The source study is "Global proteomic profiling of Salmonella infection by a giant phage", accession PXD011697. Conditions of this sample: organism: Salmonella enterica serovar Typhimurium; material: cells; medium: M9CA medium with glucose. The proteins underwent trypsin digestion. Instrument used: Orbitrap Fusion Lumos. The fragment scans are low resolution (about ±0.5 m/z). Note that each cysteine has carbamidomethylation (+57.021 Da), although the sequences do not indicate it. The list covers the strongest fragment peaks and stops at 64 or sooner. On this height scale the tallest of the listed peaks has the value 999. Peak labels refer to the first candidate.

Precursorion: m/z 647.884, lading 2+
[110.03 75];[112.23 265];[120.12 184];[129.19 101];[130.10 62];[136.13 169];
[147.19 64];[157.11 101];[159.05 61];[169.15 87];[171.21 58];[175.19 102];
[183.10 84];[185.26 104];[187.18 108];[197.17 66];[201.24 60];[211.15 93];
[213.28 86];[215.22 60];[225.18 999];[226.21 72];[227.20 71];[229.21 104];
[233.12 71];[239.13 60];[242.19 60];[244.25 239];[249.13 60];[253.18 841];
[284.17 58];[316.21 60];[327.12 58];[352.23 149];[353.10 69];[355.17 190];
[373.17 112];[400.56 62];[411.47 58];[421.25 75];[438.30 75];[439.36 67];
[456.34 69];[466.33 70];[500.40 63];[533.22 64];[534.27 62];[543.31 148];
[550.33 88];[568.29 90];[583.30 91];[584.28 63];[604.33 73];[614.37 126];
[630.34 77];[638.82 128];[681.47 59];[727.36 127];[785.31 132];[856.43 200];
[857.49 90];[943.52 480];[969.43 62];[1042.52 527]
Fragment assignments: 112.23 [a1]; 147.19 [y1]; 225.18 [a2]; 244.25 [y2]; 253.18 [b2]; 352.23 [b3]; 355.17 [y3-H2O or y7-H2O²⁺]; 373.17 [y3]; 421.25 [b4-H2O]; 543.31 [y5]; 550.33 [b5-H2O]; 568.29 [b5]; 614.37 [y6]; 638.82 [parent-H2O²⁺]; 681.47 [b6]; 727.36 [y7]; 856.43 [y8]; 857.49 [y8 isotope]; 943.52 [y9]; 1042.52 [y10]
Rank 1: [Delta:H(2)C(2)]-LLVSELAGIEPK
Match probability: 80%
Alternative assignments: -
Precursor neutral mass: 1293.753 Da